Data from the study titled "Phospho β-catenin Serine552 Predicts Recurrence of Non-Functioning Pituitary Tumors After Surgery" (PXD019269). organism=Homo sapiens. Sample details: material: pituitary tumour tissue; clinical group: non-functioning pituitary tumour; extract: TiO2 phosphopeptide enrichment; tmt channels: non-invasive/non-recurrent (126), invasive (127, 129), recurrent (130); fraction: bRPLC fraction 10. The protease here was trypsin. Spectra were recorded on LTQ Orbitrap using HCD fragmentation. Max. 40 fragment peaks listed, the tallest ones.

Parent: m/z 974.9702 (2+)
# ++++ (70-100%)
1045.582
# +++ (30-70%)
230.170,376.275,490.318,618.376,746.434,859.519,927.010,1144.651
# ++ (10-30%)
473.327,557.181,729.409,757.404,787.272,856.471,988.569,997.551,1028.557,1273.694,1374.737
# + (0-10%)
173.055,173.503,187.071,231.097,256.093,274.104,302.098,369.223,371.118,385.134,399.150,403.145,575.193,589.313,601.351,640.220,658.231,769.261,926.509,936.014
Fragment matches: y7 1045.582, y4 746.434, y3 618.376, y8 1144.651, y5 859.519, y2 490.318, intact tag 230.170, y1 376.275, y9 1273.694, y4-NH3 729.409, b6-H2O 557.181, y6 988.569, y7-NH3 1028.557, b8-H2O 787.272, y10 1374.737, internal-GE 187.071, y3-NH3 601.351, b3-H2O 256.093, b7-H2O 658.231, b3 274.104, internal-TDGE 403.145, internal-DGE 302.098, b4-H2O 371.118, internal-ET 231.097, b6 575.193, b2 173.055
Hits:
1. DGTDGETEVGEIQQNK[TMT6plex] - very strong
Modified residues: a TMT 6/10/11-plex tag on K16 | Molecular formula: C76[13C]4H130N21[15N]O34 | Calculated monoisotopic mass: 1947.9224 Da | Backbone bonds with an ion: 12 of 15 | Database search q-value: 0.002 | Protein: Zinc finger CCHC domain-containing protein 8 (ZCCHC8, Q6NZY4) | Protein's organism: Homo sapiens | Residues the ladder does not order: D1-G2, D4-E6